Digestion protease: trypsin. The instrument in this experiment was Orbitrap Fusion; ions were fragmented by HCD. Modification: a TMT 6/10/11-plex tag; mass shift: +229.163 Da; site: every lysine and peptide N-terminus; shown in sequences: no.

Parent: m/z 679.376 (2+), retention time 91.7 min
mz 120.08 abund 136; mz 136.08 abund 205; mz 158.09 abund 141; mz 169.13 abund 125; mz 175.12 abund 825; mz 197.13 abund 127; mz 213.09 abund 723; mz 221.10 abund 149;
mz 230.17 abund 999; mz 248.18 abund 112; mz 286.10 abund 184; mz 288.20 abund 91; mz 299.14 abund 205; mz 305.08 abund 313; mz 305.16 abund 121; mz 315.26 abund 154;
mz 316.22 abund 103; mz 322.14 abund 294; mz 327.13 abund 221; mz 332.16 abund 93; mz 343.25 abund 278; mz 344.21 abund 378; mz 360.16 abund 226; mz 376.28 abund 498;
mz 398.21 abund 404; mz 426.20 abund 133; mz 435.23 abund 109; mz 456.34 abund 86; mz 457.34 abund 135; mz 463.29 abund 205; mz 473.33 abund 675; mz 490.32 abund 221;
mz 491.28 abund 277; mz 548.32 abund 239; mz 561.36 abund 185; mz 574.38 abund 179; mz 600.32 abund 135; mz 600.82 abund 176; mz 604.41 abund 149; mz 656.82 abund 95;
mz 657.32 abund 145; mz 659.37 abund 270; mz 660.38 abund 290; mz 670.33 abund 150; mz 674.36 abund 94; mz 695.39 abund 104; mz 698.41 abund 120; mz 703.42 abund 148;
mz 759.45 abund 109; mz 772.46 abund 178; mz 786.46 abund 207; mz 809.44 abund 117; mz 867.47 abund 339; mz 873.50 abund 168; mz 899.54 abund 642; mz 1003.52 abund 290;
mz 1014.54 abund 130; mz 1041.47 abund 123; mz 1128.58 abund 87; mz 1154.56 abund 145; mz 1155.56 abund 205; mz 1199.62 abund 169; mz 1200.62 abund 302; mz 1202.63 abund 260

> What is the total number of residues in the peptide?
Residue count: 9.

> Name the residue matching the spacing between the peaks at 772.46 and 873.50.
A residue mass of 101.05, that of threonine (T), matches the observed gap of 101.04.

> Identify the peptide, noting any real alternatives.
NFPALTYFR
P(correct): 0.99

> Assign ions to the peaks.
[(120.08, "immonium F"), (136.08, "immonium Y"), (158.09, "y1-NH3"), (175.12, "y1"), (230.17, "tag ion"), (305.16, "y2-NH3"), (316.22, "a1"), (344.21, "b1"), (463.29, "a2"), (491.28, "b2"), (659.37, "b4"), (772.46, "b5"), (867.47, "y7"), (873.50, "b6"), (1014.54, "y8")]

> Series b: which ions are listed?
b1, b2, b4, b5 and b6.

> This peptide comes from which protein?
Hulk, isoform F (hlk, E1JGY6), residues 116 to 124.

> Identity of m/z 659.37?
The peak at m/z 659.37 is the ion b4, which here means the first 4 residues (NFPA), charge 1+.

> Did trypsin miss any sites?
No missed cleavages.